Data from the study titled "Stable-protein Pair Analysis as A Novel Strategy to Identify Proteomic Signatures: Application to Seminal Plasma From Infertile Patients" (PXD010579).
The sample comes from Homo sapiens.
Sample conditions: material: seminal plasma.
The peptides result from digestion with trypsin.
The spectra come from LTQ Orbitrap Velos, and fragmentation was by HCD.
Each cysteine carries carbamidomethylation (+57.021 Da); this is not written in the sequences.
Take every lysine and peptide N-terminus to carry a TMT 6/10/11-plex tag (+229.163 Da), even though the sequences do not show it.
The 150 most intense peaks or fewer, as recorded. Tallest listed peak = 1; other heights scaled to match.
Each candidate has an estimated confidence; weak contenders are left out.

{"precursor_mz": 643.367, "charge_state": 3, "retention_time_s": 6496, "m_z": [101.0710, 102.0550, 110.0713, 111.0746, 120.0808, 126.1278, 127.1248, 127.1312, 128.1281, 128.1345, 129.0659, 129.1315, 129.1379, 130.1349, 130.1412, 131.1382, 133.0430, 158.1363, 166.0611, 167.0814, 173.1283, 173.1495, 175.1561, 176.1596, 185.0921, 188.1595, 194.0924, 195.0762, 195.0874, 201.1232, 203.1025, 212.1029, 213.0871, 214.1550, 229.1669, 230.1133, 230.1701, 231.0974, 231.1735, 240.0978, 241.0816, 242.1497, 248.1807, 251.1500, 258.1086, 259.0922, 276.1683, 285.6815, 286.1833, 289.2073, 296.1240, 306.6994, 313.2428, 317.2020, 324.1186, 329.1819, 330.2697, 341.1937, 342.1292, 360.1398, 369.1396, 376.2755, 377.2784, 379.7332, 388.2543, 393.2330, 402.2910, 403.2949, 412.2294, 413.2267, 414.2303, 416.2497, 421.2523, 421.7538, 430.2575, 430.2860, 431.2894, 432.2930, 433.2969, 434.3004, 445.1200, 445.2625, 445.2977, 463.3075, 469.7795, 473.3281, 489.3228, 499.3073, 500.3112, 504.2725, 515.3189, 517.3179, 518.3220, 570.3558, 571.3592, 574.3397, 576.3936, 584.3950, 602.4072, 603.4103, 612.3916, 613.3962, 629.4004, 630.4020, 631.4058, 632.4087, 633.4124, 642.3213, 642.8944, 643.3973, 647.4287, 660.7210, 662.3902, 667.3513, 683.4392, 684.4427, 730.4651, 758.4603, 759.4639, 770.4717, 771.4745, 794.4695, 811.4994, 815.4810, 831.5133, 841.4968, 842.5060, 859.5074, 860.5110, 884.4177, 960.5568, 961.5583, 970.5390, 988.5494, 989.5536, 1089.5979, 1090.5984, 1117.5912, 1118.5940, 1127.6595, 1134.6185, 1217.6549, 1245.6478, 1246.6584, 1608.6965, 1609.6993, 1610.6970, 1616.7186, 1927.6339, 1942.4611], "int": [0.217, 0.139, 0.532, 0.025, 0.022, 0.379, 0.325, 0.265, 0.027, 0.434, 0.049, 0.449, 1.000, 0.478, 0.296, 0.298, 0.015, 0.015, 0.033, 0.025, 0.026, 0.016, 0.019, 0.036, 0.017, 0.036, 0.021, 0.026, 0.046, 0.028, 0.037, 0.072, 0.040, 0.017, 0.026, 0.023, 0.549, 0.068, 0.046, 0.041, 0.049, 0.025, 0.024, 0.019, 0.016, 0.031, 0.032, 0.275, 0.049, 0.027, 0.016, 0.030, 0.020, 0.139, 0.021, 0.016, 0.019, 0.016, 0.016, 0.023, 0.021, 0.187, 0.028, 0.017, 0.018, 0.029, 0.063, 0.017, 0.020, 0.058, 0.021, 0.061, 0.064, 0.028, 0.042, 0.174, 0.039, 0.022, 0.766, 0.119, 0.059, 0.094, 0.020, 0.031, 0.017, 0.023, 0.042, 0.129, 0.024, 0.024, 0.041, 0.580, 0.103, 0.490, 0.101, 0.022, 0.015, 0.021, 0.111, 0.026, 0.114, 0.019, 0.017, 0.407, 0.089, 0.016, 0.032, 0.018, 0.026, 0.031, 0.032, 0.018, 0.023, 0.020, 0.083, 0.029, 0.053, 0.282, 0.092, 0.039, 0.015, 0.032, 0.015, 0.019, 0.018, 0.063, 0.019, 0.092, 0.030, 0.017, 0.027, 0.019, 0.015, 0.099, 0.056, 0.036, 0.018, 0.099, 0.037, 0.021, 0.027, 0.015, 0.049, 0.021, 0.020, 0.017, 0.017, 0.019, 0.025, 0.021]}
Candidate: SISIQTEEQIHGK
ID confidence: secure
Calculated monoisotopic mass: 1927.0780 Da
Intensity explained: 87%
Backbone bonds with an ion: 12 of 12
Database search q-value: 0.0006
Protein: Semenogelin-2 (SEMG2, Q02383)
Protein's organism: Homo sapiens
Neutral mass: 1927.079 Da
Termini: one end was not made by the enzyme
Residues the ladder does not order: none
Fragment matches:
129.1379 tag reporter
433.2969 y2
517.3179 b3
230.1701 intact tag
110.0713 immonium H
570.3558 y3
130.1349 tag reporter
129.1315 tag reporter
128.1345 tag reporter
630.4020 b4
126.1278 tag reporter
127.1248 tag reporter
131.1382 tag reporter
130.1412 tag reporter
758.4603 b5
285.6815 y3^2+
127.1312 tag reporter
101.0710 immonium Q
376.2755 y1
430.2860 b2
102.0550 immonium E
317.2020 b1
499.3073 b3-H2O
434.3004 y2 isotope
612.3916 b4-H2O
602.4072 a4
518.3220 b3 isotope
571.3592 y3 isotope
988.5494 b7
1117.5912 b8
859.5074 b6
759.4639 b5 isotope
631.4058 b4 isotope
683.4392 y4
212.1029 internal QT-H2O
231.0974 internal TE
402.2910 a2
841.4968 b6-H2O
989.5536 b7 isotope
730.4651 a5
1245.6478 b9
241.0816 internal EE-H2O
286.1833 y3^2+ isotope
231.1735 intact tag isotope
195.0874 internal HG
489.3228 a3
240.0978 internal EQ-H2O
213.0871 internal TE-H2O
431.2894 b2 isotope
203.1025 internal TE-CO
1118.5940 b8 isotope
1089.5979 a8
794.4695 y5-NH3
259.0922 internal EE
860.5110 b6 isotope
684.4427 y4 isotope
377.2784 y1 isotope
201.1232 internal IS
289.2073 a1
960.5568 a7
128.1281 tag reporter
173.1283 internal IS-CO
603.4103 a4 isotope
242.1497 internal IQ
111.0746 immonium H isotope
500.3112 b3-H2O isotope
230.1133 internal QT
360.1398 internal TEE
432.2930 b2 2nd isotope
1246.6584 b9 isotope
961.5583 a7 isotope
251.1500 internal IH
613.3962 b4-H2O isotope
842.5060 b6-H2O isotope
831.5133 a6
1090.5984 a8 isotope
214.1550 internal IQ-CO
403.2949 a2 isotope
342.1292 internal TEE-H2O
632.4087 b4 2nd isotope
258.1086 internal EQ
329.1819 internal SIQ
1217.6549 a9
970.5390 b7-H2O
811.4994 y5